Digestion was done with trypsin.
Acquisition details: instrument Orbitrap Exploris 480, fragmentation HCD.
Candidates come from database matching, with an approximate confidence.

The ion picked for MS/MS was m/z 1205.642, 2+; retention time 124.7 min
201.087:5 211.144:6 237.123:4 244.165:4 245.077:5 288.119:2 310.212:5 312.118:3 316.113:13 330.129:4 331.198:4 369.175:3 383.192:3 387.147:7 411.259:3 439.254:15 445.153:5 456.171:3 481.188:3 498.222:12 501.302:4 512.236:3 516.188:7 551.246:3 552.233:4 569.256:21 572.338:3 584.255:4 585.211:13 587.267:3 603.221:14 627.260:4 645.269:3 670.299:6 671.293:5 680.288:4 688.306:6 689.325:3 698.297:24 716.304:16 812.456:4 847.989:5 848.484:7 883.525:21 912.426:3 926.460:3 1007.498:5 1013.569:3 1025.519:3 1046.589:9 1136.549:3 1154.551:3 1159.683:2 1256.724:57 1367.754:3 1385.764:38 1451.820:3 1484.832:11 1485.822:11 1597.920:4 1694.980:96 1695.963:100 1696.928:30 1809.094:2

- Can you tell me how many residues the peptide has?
  23 amino acid residues.

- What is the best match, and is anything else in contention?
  {"ADEAESLPLVEPIYPLTAGLSPK": "99%"}

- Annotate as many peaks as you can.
  201.09 is int(EA) | 211.14 is int(LP) | 244.17 is y_2 | 245.08 is int(DE) | 288.12 is a_3 | 310.21 is int(PLV) | 312.12 is int(EAE-H2O) | 316.11 is b_3 | 330.13 is int(EAE) | 331.20 is y_3 | 387.15 is b_4 | 411.26 is int(SLPL) | 439.25 is int(PLVE) | 445.15 is int(DEAE) | 501.30 is y_5 | 516.19 is b_5 | 572.34 is y_6 | 585.21 is b_6-H2O | 603.22 is b_6 | 698.30 is b_7-H2O | 716.30 is b_7 | 847.99 is y_16 2+ | 848.48 is y_16 2+ isotope | 883.53 is y_9 | 926.46 is b_9 | 1007.50 is b_10-H2O | 1025.52 is b_10 | 1046.59 is y_10 | 1136.55 is b_11-H2O | 1154.55 is b_11 | 1159.68 is y_11 | 1256.72 is y_12 | 1367.75 is y_13-H2O | 1385.76 is y_13 | 1484.83 is y_14 | 1597.92 is y_15 | 1694.98 is y_16

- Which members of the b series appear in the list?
  b3, b4, b5, b6, b7, b9, b10 and b11.